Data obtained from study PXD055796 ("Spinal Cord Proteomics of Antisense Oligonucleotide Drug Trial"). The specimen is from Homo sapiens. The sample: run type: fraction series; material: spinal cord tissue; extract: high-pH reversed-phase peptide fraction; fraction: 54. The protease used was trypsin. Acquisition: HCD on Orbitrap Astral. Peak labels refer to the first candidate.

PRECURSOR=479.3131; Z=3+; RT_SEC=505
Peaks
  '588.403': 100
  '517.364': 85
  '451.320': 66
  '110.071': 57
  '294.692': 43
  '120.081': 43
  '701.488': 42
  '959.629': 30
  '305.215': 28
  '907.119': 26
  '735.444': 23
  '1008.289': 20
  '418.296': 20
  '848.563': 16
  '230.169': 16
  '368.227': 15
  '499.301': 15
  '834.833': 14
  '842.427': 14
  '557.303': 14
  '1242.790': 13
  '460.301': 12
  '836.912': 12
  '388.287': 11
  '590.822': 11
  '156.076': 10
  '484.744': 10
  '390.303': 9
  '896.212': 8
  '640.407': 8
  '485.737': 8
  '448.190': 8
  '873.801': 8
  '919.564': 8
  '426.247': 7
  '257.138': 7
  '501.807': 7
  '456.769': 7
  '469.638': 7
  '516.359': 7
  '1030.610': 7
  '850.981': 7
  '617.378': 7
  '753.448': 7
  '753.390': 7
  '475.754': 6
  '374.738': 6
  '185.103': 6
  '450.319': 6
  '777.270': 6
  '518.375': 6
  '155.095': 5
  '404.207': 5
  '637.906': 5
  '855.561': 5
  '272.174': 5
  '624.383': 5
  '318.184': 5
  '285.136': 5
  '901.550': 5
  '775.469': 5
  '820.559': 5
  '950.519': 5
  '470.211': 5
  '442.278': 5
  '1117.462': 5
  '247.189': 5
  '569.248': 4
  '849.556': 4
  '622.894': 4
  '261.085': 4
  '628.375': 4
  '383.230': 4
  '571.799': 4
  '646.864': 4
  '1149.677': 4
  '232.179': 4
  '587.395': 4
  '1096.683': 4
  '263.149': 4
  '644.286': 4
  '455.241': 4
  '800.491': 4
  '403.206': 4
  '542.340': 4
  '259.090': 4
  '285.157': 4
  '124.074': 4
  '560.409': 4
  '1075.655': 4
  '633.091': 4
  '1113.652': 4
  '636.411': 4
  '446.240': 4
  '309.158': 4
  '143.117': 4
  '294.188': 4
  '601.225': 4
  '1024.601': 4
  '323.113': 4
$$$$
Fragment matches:
588.403: b3
517.364: b2
451.320: y1
110.071: Imm-H
294.692: y2(2+)
120.081: Imm-F
701.488: b4
305.215: intact tag
735.444: y3
418.296: b1
848.563: b5
368.227: y3(2+)
390.303: a1
919.564: y5
257.138: internal FH-CO
285.136: internal FH
820.559: a5
560.409: a3
Best hit: [+304.2071]-LVAIFHK[+304.2071] (secure)
Formula: C57[13C]14H116N12[15N]4O14
Precursor error: -2.3 ppm
Explained intensity: 50%
Protein: Protein S100-A6 (S100A6, P06703)
Precursor neutral mass: 1434.917 Da
Stretches of unproven order: none